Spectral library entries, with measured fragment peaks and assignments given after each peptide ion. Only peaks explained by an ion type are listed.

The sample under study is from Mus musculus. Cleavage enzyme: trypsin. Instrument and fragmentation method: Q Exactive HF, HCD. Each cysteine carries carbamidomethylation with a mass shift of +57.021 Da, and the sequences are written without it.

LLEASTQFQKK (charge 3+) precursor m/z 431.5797
120.081 100 Imm-F
129.102 53 y1-H2O
130.086 21 y1-NH3
147.113 31 y1
199.181 32 a2
275.208 11 y2
550.335 15 y4
779.441 7 y6
866.475 11 y7
937.512 7 y8
Confidence: near certain, 99%